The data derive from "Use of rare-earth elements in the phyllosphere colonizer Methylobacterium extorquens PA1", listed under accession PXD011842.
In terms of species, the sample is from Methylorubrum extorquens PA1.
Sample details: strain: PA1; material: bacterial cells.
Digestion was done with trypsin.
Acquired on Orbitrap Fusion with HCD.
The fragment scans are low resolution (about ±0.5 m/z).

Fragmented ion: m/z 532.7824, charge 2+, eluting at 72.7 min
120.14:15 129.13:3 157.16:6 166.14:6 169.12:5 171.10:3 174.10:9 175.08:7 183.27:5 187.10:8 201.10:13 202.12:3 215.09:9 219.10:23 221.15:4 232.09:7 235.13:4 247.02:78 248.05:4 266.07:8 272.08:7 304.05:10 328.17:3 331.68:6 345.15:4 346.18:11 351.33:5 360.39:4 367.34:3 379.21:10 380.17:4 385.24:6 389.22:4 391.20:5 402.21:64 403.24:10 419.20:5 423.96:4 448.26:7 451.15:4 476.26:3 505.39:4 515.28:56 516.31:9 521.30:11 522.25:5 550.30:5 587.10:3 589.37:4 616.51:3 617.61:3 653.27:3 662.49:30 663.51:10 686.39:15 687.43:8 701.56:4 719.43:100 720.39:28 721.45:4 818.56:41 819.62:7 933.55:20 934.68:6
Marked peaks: 719.43 = y7; 247.02 = b2; 402.21 = y4; 515.28 = y5; 818.56 = y8; 662.49 = y6; 720.39 = b7; 219.10 = a2; 933.55 = y9; 120.14 = F immonium; 346.18 = b3; 403.24 = b4; 663.51 = y6 isotope; 215.09 = y2-NH3; 516.31 = y5 isotope; 232.09 = y2; 819.62 = y8 isotope; 934.68 = y9 isotope; 157.16 = y1-H2O; 550.30 = b5; 345.15 = y3; 360.39 = y7 2+; 721.45 = b7 isotope; 328.17 = b3-H2O
Proposed sequence: MDVGFIGLGR
Certainty: very high
PTMs: none
Theoretical neutral mass: 1063.5485 Da
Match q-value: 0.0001
Measured neutral mass: 1063.550 Da